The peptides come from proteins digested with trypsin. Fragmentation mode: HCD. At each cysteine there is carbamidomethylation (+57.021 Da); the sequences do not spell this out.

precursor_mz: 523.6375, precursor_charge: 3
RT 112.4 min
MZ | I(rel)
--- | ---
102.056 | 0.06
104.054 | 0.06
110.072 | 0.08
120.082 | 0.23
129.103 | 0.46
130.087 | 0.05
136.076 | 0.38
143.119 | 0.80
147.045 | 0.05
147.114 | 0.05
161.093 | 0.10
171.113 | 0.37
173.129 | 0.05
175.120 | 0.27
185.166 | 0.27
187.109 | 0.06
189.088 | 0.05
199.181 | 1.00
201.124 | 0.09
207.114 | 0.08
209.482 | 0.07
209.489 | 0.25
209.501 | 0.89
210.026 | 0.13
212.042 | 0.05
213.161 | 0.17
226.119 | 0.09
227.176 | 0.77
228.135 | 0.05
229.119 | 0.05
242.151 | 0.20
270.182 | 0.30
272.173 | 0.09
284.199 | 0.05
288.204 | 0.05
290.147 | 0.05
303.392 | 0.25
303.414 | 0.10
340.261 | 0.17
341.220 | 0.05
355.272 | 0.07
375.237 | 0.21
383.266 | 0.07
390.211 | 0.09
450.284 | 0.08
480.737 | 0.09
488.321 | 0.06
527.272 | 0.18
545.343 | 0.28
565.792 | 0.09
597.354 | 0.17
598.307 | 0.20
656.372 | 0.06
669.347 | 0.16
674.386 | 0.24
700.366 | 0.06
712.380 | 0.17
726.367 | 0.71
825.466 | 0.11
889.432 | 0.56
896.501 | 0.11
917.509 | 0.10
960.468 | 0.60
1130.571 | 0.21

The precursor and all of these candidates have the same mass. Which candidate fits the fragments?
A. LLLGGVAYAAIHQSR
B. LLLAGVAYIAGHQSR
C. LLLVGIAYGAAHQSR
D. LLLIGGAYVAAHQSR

C

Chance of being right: 99%
Fragment annotation: a2 = 199.181, internal-GI-28 = 143.119, b2 = 227.176, y7 = 726.367, y9 = 960.468, y8 = 889.432, immonium Y = 136.076, internal-GI = 171.113, internal-LVG = 270.182, y1 = 175.120, internal-LV-28 = 185.166, y11 = 1130.571, y5 = 598.307, internal-GIA = 242.151, y4 = 527.272, b3 = 340.261, internal-LV = 213.161, y6 = 669.347, y11^2+ = 565.792, y9^2+ = 480.737, y3 = 390.211, immonium H = 110.072, internal-LLVG = 383.266, internal-VGIA = 341.220